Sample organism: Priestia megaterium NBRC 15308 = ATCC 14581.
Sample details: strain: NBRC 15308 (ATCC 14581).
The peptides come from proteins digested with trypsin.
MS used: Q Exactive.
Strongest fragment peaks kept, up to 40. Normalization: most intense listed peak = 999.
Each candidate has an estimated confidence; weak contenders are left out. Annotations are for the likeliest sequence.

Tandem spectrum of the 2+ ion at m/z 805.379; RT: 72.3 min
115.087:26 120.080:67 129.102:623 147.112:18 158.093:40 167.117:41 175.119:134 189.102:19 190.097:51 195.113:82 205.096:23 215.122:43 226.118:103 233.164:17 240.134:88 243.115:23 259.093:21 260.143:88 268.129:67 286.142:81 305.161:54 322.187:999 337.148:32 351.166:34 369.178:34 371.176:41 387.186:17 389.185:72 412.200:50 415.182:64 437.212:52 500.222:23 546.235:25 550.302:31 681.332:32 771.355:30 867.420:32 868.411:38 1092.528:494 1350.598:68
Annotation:
322.187	y2
1092.528	y8
175.119	y1
226.118	internal-PQ
260.143	b2
389.185	b3
1350.598	y10
120.080	Imm-F
305.161	y2-NH3
437.212	y3
412.200	internal-PQW
371.176	b3-H2O
158.093	y1-NH3
369.178	internal-KEE-H2O
867.420	y6
681.332	y5
550.302	y4
546.235	internal-WMLD
243.115	b2-NH3
500.222	b4-H2O
259.093	internal-EE
387.186	internal-KEE
Top hit: MKEEPQWMLDFR
Match confidence: confident
Elemental formula: C72H108N18O20S2; Intensity explained: 64%; Bond coverage: 9 of 11; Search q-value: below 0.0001; Protein match: FeS assembly protein SufB (sufB, A0A0B6ASY4); Taxon: Priestia megaterium